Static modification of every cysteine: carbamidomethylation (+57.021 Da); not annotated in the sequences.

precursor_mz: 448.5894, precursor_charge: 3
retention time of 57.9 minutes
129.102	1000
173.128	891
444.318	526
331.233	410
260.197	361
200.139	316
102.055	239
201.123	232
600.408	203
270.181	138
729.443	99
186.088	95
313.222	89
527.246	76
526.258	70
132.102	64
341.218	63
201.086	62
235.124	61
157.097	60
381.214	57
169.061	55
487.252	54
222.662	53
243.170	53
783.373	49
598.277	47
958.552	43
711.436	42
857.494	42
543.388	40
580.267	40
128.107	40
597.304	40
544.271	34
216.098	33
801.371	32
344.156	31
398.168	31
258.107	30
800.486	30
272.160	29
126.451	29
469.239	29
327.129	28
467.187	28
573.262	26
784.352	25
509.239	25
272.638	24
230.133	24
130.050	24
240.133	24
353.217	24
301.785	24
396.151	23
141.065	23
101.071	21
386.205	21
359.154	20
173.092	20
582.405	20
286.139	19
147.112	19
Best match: SIANTGAEGVLAKL (very strong)
Modified residues: none | Calculated monoisotopic mass: 1342.7456 Da | Bond coverage: 12 of 13 | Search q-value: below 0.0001 | Precursor neutral mass: 1342.746 Da | Order taken from the database: S1-I2
What each peak is: 102.055 = imm E, 129.102 = int. GV-CO, 132.102 = y1, 157.097 = int. GV, 173.092 = int. AE-CO, 173.128 = a2, 186.088 = int. AN, 200.139 = int. AK, 201.086 = int. AE, 201.123 = b2, 216.098 = int. NT, 222.662 = y4++, 243.170 = y2-NH3, 258.107 = int. GAE, 260.197 = y2, 270.181 = int. GVL, 272.160 = b3, 286.139 = int. EGV, 313.222 = y3-H2O, 331.233 = y3, 341.218 = int. GVLA, 344.156 = int. ANTG, 359.154 = int. TGAE, 386.205 = b4, 444.318 = y4, 469.239 = b5-H2O, 487.252 = b5, 526.258 = b6-H2O, 527.246 = b6-NH3, 543.388 = y5, 544.271 = b6, 597.304 = b7-H2O, 598.277 = b7-NH3, 600.408 = y6, 711.436 = y7-H2O, 729.443 = y7, 784.352 = b9-NH3, 800.486 = y8, 801.371 = b9, 958.552 = y10

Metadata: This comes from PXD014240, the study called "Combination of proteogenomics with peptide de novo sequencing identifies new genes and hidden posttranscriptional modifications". The sample material stems from Sordaria macrospora. Experimental condition: strain: R19027 (wild type); genotype: wild type; genome: PRJNA391581; material: mycelium; time: 7 days; medium: BMM liquid medium; method: trypsin digestion, pH 8. Peptides were generated by digestion with trypsin.